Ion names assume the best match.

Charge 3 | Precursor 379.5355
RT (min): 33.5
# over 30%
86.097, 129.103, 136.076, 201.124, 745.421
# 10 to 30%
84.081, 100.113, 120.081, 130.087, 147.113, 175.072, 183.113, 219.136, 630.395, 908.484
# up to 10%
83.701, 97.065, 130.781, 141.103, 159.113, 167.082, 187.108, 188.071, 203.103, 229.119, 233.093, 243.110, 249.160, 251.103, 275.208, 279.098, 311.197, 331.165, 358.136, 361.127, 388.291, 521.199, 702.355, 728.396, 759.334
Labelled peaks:
147.113  y1 +K
275.208  y2 +K
388.291  y3 +I
630.395  y5 +NQ
745.421  y6 +D
908.484  y7 +Y
229.119  b2 +DL
129.103  y1-H2O
130.087  y1-NH3
728.396  y6-NH3
201.124  a2
243.110  int NQ
251.103  int YD-CO
279.098  int YD
358.136  int DNQ
521.199  int YDNQ
84.081  immonium K-NH3
86.097  immonium L/I
136.076  immonium Y
Rank 1: DLYDNQIKK
Assignment confidence: 99%
Close rivals: none close
Molecular formula: C50H81N13O17 | Theoretical neutral mass: 1135.5873 Da | Backbone bonds with an ion: 6 of 8 | Source protein: Protein phosphatase 1 regulatory subunit 7 (PPP1R7, Q15435) | Position in protein: 126-134 | Residues the ladder does not order: D1-L2, N5-Q6

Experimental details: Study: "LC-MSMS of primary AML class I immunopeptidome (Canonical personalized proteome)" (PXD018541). Species sampled: Homo sapiens. Sample details: material: leukemic blasts; clinical group: acute myeloid leukemia; extract: MHC class I peptides. Protease: none. Run on Q Exactive HF.